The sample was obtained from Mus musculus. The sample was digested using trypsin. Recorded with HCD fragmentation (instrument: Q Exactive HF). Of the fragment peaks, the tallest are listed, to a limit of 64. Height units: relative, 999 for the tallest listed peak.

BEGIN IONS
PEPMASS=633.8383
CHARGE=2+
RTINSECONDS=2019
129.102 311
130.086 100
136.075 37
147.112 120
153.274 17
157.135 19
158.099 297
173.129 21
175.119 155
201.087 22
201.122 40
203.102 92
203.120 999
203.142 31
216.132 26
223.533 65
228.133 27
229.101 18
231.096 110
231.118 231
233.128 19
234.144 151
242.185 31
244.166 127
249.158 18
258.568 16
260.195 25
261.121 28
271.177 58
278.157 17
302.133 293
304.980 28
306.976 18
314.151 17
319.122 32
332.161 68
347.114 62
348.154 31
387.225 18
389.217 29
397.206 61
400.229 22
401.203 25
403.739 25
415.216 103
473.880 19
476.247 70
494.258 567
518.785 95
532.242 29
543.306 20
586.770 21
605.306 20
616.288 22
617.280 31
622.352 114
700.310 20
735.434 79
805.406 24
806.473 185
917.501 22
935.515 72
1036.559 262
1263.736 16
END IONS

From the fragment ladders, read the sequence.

With m/z 633.8383 and charge 2+, the precursor has a neutral mass of 1265.662 Da.

In the y series, reading runs from the C-terminus and begins at water plus a proton (19.018):
y1 147.112: +128.094 = K
y2 234.144: +87.032 = S
y3 397.206: +163.062 = Y
y4 494.258: +97.052 = P
y5 622.352: +128.094 = K
y6 735.434: +113.082 = L/I
y7 806.473: +71.039 = A
y8 935.515: +129.042 = E
y9 1036.559: +101.044 = T
Delta (MH+ - last y): 230.11 = tentatively M + V, order unknown

b ions, from the N-terminus, starting at a proton (1.007):
b2 231.118: +230.111 = tentatively M + V, order unknown
b3 332.161: +101.043 = T
b5 532.242: +200.081 = tentatively A + E, order unknown

Partial sequence: <230.111>TEALKPYSK. Each L may be isoleucine.

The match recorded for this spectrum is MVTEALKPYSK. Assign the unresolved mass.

230.111 Da is MV, whose residues add up to 230.109.
Its calculated mass is 1265.669 Da, and the precursor gives 1265.662.

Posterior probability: 0.99
Interpreted peaks:
147.112 → y1
234.144 → y2
397.206 → y3
494.258 → y4
622.352 → y5
735.434 → y6
806.473 → y7
403.739 → y7^2
935.515 → y8
1036.559 → y9
518.785 → y9^2
231.118 → b2
332.161 → b3
532.242 → b5
129.102 → y1-H2O
130.086 → y1-NH3
216.132 → y2-H2O
476.247 → y4-H2O
917.501 → y8-H2O
314.151 → b3-H2O
203.120 → a2
173.129 → internal VT-CO
201.087 → internal EA
201.122 → internal VT
203.102 → internal TE-CO
231.096 → internal TE
233.128 → internal PY-CO
242.185 → internal LK
261.121 → internal PY
302.133 → internal TEA
348.154 → internal PYS
389.217 → internal KPY
401.203 → internal VTEA
415.216 → internal TEAL
136.075 → immonium Y